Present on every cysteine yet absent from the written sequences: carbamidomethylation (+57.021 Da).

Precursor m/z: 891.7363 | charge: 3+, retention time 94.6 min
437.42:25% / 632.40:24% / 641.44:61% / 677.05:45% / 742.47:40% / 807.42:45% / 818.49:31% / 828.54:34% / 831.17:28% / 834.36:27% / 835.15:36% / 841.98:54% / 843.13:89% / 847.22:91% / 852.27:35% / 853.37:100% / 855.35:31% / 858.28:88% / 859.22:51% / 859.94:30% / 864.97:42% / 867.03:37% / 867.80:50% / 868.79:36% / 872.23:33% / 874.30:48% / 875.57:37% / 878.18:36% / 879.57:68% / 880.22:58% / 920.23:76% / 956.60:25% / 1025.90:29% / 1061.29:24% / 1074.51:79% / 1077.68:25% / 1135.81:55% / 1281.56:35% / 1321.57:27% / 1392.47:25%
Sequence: TSTFCGT(+79.97)PEFLAPEVLTDTSYTR (tentative) / TS(+79.97)TFCGTPEFLAPEVLTDTSYTR (doubtful) / TST(+79.97)FCGTPEFLAPEVLTDTSYTR (doubtful)
From protein: Serine/threonine-protein kinase N1 (Pkn1, P70268); Residues: 776-798; Protein's organism: Mus musculus; Precursor neutral mass: 2672.187 Da
Annotated peaks (first sequence): 437.42 [b_4], 632.40 [y_11-H2O++], 641.44 [y_11++], 677.05 [y_12++], 742.47 [y_6], 834.36 [b_8-H3PO4], 835.15 [b_7], 843.13 [y_7], 867.03 [b_16-H3PO4++], 920.23 [y_16++], 956.60 [y_8], 1025.90 [b_19-H3PO4++], 1061.29 [b_9], 1074.51 [b_19++], 1281.56 [y_11], 1321.57 [b_11], 1392.47 [b_12]

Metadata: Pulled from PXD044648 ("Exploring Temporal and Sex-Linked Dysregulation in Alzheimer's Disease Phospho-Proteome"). Organism of origin: Mus musculus. Sample details: material: hippocampus; time: 9 months of age; extract: TiO2-enriched phosphopeptides. Enzyme: trypsin. Spectra were acquired by CID fragmentation; the instrument was LTQ Orbitrap Elite. Fragment m/z values are accurate only to about 0.5.